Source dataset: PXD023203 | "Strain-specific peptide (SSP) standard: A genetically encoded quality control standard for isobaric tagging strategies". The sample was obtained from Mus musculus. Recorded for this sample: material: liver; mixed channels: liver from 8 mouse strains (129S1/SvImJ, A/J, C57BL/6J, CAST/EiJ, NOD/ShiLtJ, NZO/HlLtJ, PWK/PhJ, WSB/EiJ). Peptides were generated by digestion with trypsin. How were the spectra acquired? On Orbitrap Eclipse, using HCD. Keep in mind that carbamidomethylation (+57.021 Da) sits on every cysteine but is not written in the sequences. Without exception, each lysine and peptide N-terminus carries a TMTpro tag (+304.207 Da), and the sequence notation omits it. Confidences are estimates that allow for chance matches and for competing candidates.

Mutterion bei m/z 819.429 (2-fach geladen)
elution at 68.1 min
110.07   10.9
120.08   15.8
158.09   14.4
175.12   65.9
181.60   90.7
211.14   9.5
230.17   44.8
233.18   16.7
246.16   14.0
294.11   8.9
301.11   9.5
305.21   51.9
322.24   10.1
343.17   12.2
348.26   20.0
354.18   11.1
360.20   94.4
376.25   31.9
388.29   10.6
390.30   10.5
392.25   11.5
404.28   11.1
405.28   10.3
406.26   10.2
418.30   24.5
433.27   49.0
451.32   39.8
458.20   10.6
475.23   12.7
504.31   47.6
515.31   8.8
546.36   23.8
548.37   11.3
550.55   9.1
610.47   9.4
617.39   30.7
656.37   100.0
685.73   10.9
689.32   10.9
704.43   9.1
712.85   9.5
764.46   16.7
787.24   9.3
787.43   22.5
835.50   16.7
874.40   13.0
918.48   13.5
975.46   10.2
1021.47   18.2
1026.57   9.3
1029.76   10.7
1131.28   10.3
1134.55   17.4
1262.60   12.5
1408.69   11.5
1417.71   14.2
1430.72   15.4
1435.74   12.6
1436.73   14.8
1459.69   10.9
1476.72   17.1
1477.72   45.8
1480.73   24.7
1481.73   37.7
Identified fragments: 175.12 (y1); 246.16 (y2); 360.20 (y3); 475.23 (y4); 689.32 (y6); 874.40 (y8); 1021.47 (y9); 1134.55 (y10); 1262.60 (y11); 376.25 (b1); 504.31 (b2); 617.39 (b3); 764.46 (b4); 835.50 (b5); 158.09 (y1-NH3); 343.17 (y3-NH3); 458.20 (y4-NH3); 348.26 (a1); 301.11 (internal ANS[+27.9949]); 120.08 (immonium F); 305.21 (intact tag)
Proposed peptides:
1. AQIFANS[+27.9949]VDNAR	fairly high
Modifications: formylation on S7 | Formula: C64[13C]7H113N19[15N]2O23 | Theoretical neutral mass: 1636.8494 Da | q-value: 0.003 | Protein: Keratin, type I cytoskeletal 18 (Krt18, P05784) | Location: 131-142